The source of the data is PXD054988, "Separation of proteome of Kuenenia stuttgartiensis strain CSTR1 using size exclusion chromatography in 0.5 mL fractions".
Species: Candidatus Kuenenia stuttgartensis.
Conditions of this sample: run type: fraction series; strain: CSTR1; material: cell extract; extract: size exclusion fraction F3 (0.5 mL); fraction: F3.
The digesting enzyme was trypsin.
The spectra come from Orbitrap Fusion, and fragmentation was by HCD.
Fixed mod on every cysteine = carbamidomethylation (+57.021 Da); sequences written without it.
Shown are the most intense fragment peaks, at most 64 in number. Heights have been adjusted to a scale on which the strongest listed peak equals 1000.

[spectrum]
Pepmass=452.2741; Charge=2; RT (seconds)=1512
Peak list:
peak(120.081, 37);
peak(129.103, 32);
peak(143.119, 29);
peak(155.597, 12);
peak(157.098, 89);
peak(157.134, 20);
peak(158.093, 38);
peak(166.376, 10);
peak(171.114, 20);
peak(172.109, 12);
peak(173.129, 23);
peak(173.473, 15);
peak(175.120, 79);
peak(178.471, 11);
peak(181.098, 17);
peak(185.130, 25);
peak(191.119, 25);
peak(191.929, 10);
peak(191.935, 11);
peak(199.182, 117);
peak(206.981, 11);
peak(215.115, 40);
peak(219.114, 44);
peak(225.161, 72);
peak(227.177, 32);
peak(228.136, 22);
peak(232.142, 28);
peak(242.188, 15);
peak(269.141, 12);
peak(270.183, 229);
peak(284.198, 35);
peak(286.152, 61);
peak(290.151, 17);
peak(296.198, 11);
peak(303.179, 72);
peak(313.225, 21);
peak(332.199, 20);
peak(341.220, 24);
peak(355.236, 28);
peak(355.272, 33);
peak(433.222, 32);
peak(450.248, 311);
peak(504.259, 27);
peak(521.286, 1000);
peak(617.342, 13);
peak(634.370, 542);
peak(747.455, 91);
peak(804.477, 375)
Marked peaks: 175.120 (y1) | 232.142 (y2) | 303.179 (y3) | 450.248 (y4) | 521.286 (y5) | 634.370 (y6) | 747.455 (y7) | 804.477 (y8) | 157.098 (b2) | 270.183 (b3) | 158.093 (y1-NH3) | 215.115 (y2-NH3) | 286.152 (y3-NH3) | 433.222 (y4-NH3) | 504.259 (y5-NH3) | 617.342 (y6-NH3) | 129.103 (a2) | 242.188 (a3) | 143.119 (GL-CO internal) | 157.134 (IA-CO internal) | 171.114 (GL internal) | 185.130 (IA internal) | 191.119 (AF-CO internal) | 199.182 (LI-CO internal) | 219.114 (AF internal) | 227.177 (LI internal) | 284.198 (GLI internal) | 290.151 (AFA internal) | 332.199 (IAF internal) | 355.236 (GLIA internal) | 120.081 (imm F)
ID: VGLIAFAGR (almost certain, 99%)
Calculated monoisotopic mass: 902.5338 Da; Precursor error: -0.2 ppm; Share of listed intensity explained: 92%; Cleavages seen: 8 of 8